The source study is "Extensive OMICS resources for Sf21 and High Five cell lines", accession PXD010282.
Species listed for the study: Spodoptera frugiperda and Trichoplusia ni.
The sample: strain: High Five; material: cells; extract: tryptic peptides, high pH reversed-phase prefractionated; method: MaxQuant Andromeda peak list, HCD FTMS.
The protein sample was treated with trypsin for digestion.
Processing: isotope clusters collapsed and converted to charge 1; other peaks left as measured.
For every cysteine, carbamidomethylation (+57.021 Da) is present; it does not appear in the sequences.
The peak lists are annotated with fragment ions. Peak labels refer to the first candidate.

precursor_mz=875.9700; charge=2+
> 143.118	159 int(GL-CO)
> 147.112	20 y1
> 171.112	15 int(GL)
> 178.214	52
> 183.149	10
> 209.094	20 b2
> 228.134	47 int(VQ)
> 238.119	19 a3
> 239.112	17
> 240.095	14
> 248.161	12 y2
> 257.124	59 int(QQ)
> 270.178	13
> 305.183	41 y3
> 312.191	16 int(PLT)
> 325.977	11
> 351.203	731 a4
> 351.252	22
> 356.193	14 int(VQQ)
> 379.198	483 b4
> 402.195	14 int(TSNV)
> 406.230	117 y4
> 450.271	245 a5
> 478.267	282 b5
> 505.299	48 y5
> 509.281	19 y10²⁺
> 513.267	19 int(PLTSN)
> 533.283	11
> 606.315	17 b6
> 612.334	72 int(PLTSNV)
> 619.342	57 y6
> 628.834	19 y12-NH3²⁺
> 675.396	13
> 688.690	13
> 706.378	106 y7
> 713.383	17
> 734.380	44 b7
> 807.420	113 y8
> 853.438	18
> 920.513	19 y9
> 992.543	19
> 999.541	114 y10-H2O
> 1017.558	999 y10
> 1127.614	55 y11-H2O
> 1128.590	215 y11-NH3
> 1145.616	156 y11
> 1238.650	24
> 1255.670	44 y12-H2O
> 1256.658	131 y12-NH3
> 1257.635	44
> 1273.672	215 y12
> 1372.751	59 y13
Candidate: [Gln->pyro-Glu]-QPGLVQQPLTSNVTGTK
Estimated confidence: very strong, 99%
Alternatives: none
Modified residues: cyclisation to pyroglutamate on the N-terminus | Molecular formula: C76H127N21O26 | Calculated monoisotopic mass: 1749.9261 Da | Mass error: -0.4 ppm | Intensity explained: 94% | Cleavages seen: 14 of 16 | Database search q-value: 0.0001 | Residues whose order the peaks leave open: Q1-P2, G3-L4